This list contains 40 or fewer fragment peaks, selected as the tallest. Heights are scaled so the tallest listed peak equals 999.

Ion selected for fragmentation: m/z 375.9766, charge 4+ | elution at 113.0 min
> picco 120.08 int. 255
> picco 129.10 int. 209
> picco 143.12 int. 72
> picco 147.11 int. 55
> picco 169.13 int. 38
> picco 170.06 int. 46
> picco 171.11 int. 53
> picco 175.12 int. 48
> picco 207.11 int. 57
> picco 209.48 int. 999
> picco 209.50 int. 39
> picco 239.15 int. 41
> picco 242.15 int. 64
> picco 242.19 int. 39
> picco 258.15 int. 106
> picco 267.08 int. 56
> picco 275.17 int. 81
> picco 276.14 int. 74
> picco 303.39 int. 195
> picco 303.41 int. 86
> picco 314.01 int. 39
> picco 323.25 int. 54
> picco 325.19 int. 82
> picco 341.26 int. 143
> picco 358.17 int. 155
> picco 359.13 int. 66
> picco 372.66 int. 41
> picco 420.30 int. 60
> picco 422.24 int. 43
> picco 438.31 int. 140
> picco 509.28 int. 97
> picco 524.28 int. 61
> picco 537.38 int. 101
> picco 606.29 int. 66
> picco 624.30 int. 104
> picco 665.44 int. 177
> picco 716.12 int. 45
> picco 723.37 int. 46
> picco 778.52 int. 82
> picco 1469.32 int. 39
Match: KLVPVAGLVDSFQK
Confidence in the match: 0.99
Modifications: none; Theoretical neutral mass: 1499.8712 Da; Bond coverage: 11 of 13; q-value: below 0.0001; Protein's organism: Drosophila melanogaster; Order not fixed by the main ion series: K1-L2, A6-G7
Fragment ions:
> picco 120.08 int. 255 [immonium F]
> picco 129.10 int. 209 [y1-H2O]
> picco 143.12 int. 72 [n/a]
> picco 147.11 int. 55 [y1]
> picco 169.13 int. 38 [n/a]
> picco 170.06 int. 46 [n/a]
> picco 171.11 int. 53 [n/a]
> picco 175.12 int. 48 [n/a]
> picco 207.11 int. 57 [n/a]
> picco 209.48 int. 999 [n/a]
> picco 209.50 int. 39 [n/a]
> picco 239.15 int. 41 [n/a]
> picco 242.15 int. 64 [internal AGL]
> picco 242.19 int. 39 [b2]
> picco 258.15 int. 106 [y2-NH3]
> picco 267.08 int. 56 [n/a]
> picco 275.17 int. 81 [y2]
> picco 276.14 int. 74 [n/a]
> picco 303.39 int. 195 [n/a]
> picco 303.41 int. 86 [n/a]
> picco 314.01 int. 39 [n/a]
> picco 323.25 int. 54 [b3-H2O]
> picco 325.19 int. 82 [internal PVAG]
> picco 341.26 int. 143 [b3]
> picco 358.17 int. 155 [n/a]
> picco 359.13 int. 66 [n/a]
> picco 372.66 int. 41 [n/a]
> picco 420.30 int. 60 [b4-H2O]
> picco 422.24 int. 43 [y3]
> picco 438.31 int. 140 [b4]
> picco 509.28 int. 97 [y4]
> picco 524.28 int. 61 [n/a]
> picco 537.38 int. 101 [b5]
> picco 606.29 int. 66 [y5-H2O]
> picco 624.30 int. 104 [y5]
> picco 665.44 int. 177 [b7]
> picco 716.12 int. 45 [n/a]
> picco 723.37 int. 46 [y6]
> picco 778.52 int. 82 [b8]
> picco 1469.32 int. 39 [n/a]

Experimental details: Origin (species): Drosophila melanogaster. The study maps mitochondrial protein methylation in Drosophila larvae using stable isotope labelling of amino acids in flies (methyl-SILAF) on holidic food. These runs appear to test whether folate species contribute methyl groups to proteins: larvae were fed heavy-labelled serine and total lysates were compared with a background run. Enzyme used for proteolysis: trypsin. Fragmented using HCD.